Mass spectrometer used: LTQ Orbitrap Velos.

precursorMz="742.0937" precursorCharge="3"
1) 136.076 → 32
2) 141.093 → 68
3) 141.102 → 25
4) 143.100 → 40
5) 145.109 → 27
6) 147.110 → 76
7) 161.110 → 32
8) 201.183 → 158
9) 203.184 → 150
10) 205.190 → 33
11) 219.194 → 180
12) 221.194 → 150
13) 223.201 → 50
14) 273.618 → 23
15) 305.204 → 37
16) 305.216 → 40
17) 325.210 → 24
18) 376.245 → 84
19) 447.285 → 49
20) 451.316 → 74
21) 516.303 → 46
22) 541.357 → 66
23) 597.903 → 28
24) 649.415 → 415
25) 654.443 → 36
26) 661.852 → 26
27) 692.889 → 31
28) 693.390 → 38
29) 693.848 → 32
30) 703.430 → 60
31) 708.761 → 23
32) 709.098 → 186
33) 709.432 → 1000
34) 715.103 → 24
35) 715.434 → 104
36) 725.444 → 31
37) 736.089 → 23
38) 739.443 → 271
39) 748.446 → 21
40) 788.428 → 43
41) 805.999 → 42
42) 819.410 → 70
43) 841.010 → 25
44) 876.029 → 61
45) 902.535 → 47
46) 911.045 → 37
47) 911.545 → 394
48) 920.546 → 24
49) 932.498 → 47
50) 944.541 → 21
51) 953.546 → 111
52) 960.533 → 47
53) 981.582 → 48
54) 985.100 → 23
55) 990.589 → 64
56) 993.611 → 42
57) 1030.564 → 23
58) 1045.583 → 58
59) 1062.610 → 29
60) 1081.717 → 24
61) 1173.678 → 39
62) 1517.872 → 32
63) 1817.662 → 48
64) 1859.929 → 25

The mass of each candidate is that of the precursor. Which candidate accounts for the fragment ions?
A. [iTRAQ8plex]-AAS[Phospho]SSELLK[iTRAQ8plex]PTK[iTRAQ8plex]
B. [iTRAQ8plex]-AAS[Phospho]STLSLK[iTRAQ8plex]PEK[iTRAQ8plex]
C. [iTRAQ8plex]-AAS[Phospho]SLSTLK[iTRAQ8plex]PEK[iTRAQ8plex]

A
For the b and y ions, the match counts are 11 for A, 4 for B and 4 for C.

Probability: 90%
Fragment assignments: 305.216 whole tag, 325.210 y3^2, 376.245 b1, 447.285 b2, 451.316 y1, 516.303 b3-H3PO4, 541.357 y4^2, 597.903 y5^2, 649.415 y3, 654.443 y6^2, 709.432 precursor-H3PO4^3, 736.089 precursor-H2O^3, 739.443 b9-H3PO4^2, 788.428 b9^2, 805.999 y9^2, 819.410 b6-H3PO4, 876.029 y11-H3PO4^2, 932.498 b7-H3PO4, 1045.583 b8-H3PO4, 1081.717 y4